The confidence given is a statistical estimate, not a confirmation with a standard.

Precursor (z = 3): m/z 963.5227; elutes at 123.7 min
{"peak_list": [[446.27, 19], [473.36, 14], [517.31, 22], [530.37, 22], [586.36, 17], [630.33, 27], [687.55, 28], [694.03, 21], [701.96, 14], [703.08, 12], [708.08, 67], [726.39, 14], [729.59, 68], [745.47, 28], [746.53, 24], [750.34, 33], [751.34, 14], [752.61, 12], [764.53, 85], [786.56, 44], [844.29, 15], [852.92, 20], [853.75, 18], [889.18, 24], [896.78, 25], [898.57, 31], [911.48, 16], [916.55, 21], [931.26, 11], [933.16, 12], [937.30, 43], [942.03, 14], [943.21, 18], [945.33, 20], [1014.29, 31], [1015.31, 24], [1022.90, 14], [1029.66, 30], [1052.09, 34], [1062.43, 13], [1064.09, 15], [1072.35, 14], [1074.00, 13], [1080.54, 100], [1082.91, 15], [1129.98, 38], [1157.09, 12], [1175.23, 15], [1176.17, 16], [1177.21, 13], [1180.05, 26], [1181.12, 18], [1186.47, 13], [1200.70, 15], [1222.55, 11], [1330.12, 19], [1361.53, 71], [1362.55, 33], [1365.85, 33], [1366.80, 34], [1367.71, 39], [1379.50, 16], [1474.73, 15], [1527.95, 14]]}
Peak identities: 473.36 (y2+), 530.37 (y3+), 729.59 (y5+), 1361.53 (y10+), 1474.73 (y11+), 916.55 (y12++), 1052.09 (y15++), 701.96 (y15+++), 1129.98 (y17++), 1222.55 (y19++), 446.27 (b2+), 517.31 (b3+), 630.33 (b4+), 687.55 (b5+), 786.56 (b6+), 708.08 (b10++), 1527.95 (b11+), 764.53 (b11++), 1080.54 (b16++), 1180.05 (b18++), 1014.29 (b15-H2O++), 1029.66 (a9+), 1362.55 (y10+ 13C)
ID: (tmt)-SEALGVGDVK(tmt)LPC(cam)EMDAQGPK(tmt) - 0.99
Explained intensity: 51%; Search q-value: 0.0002; From protein: Testin (TES, Q9UGI8)

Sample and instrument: Source species: Homo sapiens. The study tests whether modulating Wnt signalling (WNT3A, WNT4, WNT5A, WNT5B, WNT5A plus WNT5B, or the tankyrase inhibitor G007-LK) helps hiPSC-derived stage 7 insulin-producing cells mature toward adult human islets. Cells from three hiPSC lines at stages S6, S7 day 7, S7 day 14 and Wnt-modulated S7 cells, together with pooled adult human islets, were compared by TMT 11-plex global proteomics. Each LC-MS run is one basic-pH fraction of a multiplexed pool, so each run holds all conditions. Sample details: run type: fraction series; material: hiPSC-derived pancreatic endocrine cells and adult pancreatic islets (mixed in TMT pool); extract: basic pH reversed-phase peptide fraction. Digest: trypsin. Fragmentation by CID; spectra measured on Orbitrap Fusion. Fragment masses are of low resolution, good to about 0.5 m/z.